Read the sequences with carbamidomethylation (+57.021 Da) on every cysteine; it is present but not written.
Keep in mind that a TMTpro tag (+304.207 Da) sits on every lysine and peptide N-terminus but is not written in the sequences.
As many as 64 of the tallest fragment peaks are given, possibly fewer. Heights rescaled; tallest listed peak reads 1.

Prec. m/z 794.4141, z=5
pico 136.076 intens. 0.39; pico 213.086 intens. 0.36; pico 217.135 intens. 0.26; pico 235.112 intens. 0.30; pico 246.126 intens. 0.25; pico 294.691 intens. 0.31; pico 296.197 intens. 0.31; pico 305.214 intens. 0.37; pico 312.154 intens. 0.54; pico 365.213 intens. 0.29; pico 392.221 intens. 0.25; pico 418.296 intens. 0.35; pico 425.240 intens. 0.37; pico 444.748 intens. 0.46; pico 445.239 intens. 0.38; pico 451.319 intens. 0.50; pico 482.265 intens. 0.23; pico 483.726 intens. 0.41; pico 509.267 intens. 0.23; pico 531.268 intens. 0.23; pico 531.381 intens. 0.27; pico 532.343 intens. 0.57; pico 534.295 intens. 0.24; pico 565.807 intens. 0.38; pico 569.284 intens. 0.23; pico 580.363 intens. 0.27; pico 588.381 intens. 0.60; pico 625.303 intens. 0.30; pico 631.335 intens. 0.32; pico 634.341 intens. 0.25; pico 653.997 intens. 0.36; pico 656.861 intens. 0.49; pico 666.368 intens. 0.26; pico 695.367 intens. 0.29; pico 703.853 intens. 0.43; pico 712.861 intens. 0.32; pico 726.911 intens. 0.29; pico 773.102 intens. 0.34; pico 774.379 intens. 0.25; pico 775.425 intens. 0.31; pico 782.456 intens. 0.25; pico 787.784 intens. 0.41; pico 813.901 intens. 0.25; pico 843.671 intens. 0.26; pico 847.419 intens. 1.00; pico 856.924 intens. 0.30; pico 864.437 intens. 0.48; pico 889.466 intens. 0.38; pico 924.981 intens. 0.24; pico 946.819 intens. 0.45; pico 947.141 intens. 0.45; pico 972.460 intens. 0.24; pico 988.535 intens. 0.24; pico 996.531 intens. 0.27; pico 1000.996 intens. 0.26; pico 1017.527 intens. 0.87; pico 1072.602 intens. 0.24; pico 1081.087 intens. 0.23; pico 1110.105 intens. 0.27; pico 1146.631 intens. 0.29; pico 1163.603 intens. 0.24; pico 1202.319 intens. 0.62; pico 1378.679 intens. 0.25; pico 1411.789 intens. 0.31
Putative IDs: {"LNQNDQLLSVPDVINCLTTTYDGLEQMHK": 0.99}
Formula: C159[13C]14H281N41[15N]4O56S2; Mass error: +0.6 ppm; Share of listed intensity explained: 38%; Cleavages seen: 14 of 28; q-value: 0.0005; Protein match: Utrophin (UTRN, P46939); Observed mass: 3967.034 Da
Matched peaks: 136.076 is imm. Y, 294.691 is y2 2+, 305.214 is whole tag, 312.154 is internal-VPD, 418.296 is b1, 425.240 is internal-PDVI, 451.319 is y1, 509.267 is y10 3+, 532.343 is b2, 588.381 is y2, 631.335 is y8 2+, 703.853 is y9-H2O 2+, 712.861 is y9 2+, 813.901 is y11 2+, 864.437 is y12 2+, 889.466 is b5, 946.819 is y22 3+, 1000.996 is y14 2+, 1017.527 is b6, 1146.631 is y7, 1411.789 is b10-H2O

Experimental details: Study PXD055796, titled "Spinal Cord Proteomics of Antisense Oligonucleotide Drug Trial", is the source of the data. Taxon: Homo sapiens. Sample details: run type: fraction series; material: spinal cord tissue; extract: high-pH reversed-phase peptide fraction; fraction: 06. Proteins were proteolysed with trypsin. The fragmentation method was HCD, and the measurements were made on Orbitrap Astral.